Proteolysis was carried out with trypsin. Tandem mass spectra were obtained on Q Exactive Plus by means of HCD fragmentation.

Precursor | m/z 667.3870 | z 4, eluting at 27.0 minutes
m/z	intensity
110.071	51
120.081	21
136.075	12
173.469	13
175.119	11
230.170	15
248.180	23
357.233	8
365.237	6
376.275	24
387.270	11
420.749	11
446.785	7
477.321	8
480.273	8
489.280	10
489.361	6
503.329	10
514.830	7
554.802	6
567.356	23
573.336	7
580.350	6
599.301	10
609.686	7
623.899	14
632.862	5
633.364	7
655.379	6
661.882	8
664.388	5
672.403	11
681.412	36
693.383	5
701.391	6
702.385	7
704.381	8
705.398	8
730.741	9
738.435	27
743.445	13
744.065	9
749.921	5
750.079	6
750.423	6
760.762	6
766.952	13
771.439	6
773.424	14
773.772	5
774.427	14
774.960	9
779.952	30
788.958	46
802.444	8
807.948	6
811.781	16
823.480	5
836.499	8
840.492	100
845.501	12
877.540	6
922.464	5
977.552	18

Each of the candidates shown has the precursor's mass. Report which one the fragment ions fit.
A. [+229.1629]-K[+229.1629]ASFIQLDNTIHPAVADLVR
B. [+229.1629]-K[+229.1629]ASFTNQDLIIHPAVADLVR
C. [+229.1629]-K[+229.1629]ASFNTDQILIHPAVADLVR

It is A, [+229.1629]-K[+229.1629]ASFIQLDNTIHPAVADLVR. Per candidate, the matched b and y ions number 19 for A, 14 for B and 14 for C.

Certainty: firm
Peak annotations:
110.071	immonium H
120.081	immonium F
175.119	y1+
230.170	whole tag
387.270	y3+
420.749	y8++
446.785	b4++
480.273	y9-H2O++
489.280	y9++
503.329	b5++
567.356	b6++
573.336	y5+
609.686	b12+++
623.899	b7++
655.379	y6-NH3+
672.403	y6+
681.412	b8++
738.435	b9++
743.445	y7+
760.762	b17+++
779.952	b10-H2O++
788.958	b10++
836.499	b11-H2O++
840.492	y8+
845.501	b11++
977.552	y9+